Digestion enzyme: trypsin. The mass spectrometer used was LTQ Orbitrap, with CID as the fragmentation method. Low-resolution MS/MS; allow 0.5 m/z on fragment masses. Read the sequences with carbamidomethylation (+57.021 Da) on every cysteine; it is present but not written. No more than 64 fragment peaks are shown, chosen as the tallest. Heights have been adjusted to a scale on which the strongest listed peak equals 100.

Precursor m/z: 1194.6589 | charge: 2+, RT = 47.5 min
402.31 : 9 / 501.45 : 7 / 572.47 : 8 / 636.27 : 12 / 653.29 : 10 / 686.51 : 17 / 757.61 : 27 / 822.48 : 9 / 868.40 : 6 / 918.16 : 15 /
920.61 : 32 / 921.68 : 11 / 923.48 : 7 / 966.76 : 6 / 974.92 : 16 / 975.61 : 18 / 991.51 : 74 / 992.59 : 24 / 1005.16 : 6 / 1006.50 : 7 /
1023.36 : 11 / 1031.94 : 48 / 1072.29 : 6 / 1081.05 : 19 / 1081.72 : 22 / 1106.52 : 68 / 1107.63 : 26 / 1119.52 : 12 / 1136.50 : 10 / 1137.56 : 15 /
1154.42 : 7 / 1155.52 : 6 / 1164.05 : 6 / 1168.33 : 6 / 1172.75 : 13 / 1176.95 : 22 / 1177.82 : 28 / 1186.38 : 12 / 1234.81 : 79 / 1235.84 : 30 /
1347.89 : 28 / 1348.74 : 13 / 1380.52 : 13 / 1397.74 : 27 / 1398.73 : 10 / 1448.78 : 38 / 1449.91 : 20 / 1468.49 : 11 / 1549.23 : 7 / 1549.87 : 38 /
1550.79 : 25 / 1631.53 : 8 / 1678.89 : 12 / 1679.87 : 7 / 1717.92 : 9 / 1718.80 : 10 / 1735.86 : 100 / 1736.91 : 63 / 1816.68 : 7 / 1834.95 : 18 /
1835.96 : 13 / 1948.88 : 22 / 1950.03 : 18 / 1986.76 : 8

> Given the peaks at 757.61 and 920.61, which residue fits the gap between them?
A difference of 163.00 is observed; it matches tyrosine (Y), residue mass 163.06.

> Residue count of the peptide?
The peptide is 22 residues long.

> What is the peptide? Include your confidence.
NLVLNVGETTIKDAYANAVNIR
Probability: 90%

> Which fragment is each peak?
402.31,y3
501.45,y4
572.47,y5
686.51,y6
757.61,y7
920.61,y8
991.51,y9
1106.52,y10
1234.81,y11
1347.89,y12
1448.78,y13
1549.87,y14
1678.89,y15
1735.86,y16
868.40,y16++
1834.95,y17
918.16,y17++
1948.88,y18
974.92,y18++
1031.94,y19++
1081.05,y20++
653.29,b6
1397.74,b13
1717.92,y16-H2O
1072.29,y20-H2O++
636.27,b6-NH3
822.48,b8-NH3
923.48,b9-NH3
1137.56,b11-NH3 or y21++
1186.38,precursor-NH3++
921.68,y8 M+1
992.59,y9 M+1
1107.63,y10 M+1
1235.84,y11 M+1
1348.74,y12 M+1
1398.73,b13 M+1
1449.91,y13 M+1
1550.79,y14 M+1
1679.87,y15 M+1
1718.80,y16-H2O M+1
1736.91,y16 M+1
1835.96,y17 M+1
1950.03,y18 M+1

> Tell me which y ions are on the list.
y3, y4, y5, y6, y7, y8, y9, y10, y11, y12, y13, y14, y15, y16, y17, y18, y19 and y20.

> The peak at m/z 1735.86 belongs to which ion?
The ion observed at m/z 1735.86 is y16. It represents the last 16 residues (GETTIKDAYANAVNIR), charge 1+.

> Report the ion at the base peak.
It is y16 at m/z 1735.86: the last 16 residues (GETTIKDAYANAVNIR), charge 1+.

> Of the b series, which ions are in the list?
b6 and b13.